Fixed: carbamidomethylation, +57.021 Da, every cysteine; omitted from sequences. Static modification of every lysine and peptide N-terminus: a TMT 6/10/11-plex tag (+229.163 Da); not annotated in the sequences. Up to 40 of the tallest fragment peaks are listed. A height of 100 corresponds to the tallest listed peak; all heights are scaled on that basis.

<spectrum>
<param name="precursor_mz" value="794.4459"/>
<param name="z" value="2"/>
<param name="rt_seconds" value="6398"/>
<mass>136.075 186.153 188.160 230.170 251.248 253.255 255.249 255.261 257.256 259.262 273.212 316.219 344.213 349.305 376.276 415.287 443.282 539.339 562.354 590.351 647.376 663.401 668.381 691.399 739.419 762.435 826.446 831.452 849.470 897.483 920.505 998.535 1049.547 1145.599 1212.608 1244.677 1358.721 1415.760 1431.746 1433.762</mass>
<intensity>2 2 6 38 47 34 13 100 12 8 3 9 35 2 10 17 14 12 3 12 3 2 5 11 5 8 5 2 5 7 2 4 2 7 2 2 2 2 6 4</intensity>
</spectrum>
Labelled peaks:
376.276 y1 +K
539.339 y2 +Y
668.381 y3 +E
739.419 y4 +A
826.446 y5 +S
897.483 y6 +A
998.535 y7 +T
1145.599 y8 +F
1244.677 y9 +V
344.213 b1 +N
443.282 b2 +V
590.351 b3 +F
691.399 b4 +T
762.435 b5 +A
849.470 b6 +S
920.505 b7 +A
1049.547 b8 +E
1212.608 b9 +Y
831.452 b6-H2O
316.219 a1
415.287 a2
562.354 a3
663.401 a4
136.075 immonium Y
230.170 tag ion
Proposed sequence: NVFTASAEYK
Conf.: 0.99
Also possible: none
Modified residues: only the fixed ones
Chemical formula: C67[13C]8H116N14[15N]2O21
Backbone bonds with an ion: 9 of 9
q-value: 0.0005
Protein: Transglutaminase-like domain-containing protein (MGAL_10B086807, A0A8B6H439)
Taxon: Mytilus galloprovincialis
Observed mass: 1586.877 Da
Residues the ladder does not order: none

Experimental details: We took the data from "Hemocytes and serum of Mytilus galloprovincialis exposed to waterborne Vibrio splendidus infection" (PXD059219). The sample derives from Mytilus galloprovincialis. Sample details: run type: fraction series; material: hemocytes; tmt mix: 5 control and 5 Vibrio splendidus infected pools; fraction: high pH fraction 6. Protease used: trypsin. Acquisition instrument: LTQ Orbitrap Elite.